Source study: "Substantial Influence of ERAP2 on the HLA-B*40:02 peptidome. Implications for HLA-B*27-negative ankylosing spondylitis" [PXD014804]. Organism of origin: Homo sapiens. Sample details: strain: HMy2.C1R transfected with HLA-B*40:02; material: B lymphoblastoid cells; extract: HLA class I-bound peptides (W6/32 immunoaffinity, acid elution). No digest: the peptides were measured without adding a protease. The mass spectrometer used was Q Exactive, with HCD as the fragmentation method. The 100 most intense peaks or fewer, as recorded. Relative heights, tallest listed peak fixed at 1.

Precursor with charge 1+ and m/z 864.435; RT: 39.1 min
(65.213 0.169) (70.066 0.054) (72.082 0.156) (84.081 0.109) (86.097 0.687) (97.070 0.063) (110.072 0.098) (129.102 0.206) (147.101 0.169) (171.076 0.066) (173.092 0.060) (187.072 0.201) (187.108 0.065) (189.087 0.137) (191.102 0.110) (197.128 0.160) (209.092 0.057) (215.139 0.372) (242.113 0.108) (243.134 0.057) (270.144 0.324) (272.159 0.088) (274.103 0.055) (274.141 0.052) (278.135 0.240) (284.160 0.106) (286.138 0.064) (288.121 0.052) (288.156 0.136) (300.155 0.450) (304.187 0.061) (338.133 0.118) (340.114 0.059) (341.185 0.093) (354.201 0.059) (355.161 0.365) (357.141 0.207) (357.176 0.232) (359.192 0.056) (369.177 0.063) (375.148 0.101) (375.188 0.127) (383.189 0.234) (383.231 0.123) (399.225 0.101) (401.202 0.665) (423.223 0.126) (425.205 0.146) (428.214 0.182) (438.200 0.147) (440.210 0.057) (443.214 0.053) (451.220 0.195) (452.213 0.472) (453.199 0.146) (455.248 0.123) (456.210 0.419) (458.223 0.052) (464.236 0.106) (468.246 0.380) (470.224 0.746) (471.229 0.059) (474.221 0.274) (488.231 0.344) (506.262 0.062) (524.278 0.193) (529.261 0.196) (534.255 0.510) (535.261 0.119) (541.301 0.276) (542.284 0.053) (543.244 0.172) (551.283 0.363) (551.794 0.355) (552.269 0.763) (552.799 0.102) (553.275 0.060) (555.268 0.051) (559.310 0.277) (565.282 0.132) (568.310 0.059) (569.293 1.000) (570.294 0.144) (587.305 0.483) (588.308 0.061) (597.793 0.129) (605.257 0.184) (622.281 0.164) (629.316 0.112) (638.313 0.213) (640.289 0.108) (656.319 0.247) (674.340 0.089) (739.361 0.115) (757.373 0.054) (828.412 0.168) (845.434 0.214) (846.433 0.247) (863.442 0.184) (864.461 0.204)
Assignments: 191.102: y2 +TA | 278.135: y3 +S | 464.236: y5 +SV | 565.282: y6 +T | 187.072: b2 +GE | 300.155: b3 +I | 401.202: b4 +T | 488.231: b5 +S | 587.305: b6 +V | 674.340: b7 +S | 173.092: y2-H2O | 359.192: y4-H2O | 383.189: b4-H2O | 470.224: b5-H2O | 569.293: b6-H2O | 656.319: b7-H2O | 757.373: b8-H2O | 272.159: a3 | 559.310: a6 | 270.144: int TSV-H2O | 274.141: int SVS | 288.156: int TSV | 375.188: int TSVS | 72.082: V immonium | 86.097: L/I immonium | 471.229: b5-H2O iso1 | 570.294: b6-H2O iso1 | 588.308: b6 iso1
Plausible peptides: {"GEITSVSTA": 0.99}
Chemical formula: C35H61N9O16
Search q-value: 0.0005
From protein: Negative elongation factor C/D (NELFCD, Q8IXH7)
Observed mass: 863.428 Da